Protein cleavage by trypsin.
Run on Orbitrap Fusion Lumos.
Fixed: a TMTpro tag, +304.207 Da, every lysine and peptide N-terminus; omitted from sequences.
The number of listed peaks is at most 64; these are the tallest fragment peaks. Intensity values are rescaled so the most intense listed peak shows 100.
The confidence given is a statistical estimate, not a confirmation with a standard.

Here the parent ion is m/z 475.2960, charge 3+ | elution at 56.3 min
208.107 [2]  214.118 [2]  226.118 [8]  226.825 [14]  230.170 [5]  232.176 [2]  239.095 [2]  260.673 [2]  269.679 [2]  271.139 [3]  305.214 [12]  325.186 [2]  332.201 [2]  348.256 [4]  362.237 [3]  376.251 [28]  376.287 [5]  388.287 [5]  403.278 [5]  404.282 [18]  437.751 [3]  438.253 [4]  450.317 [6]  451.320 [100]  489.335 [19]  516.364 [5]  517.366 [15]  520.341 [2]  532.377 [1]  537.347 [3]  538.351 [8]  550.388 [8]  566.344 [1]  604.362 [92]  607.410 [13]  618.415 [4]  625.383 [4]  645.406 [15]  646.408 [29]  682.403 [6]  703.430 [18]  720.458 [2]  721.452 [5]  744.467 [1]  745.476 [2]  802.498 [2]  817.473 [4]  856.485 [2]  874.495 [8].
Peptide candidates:
1) AIDVNGVK	high, 99%
PTMs: only the fixed ones | Monoisotopic mass: 1422.8692 Da | Error: -2.1 ppm | Share of listed intensity explained: 63% | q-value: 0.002 | Order not shown by the fragments: none
Ion assignments: y1 451.320, y2 550.388, y3 607.410, y4 721.452, b1 376.251, b2 489.335, b3 604.362, b4 703.430, b5 817.473, b6 874.495, y2-H2O 532.377, b6-H2O 856.485, a1 348.256, int(VN) 214.118, int(VNG) 271.139, cleaved tag 305.214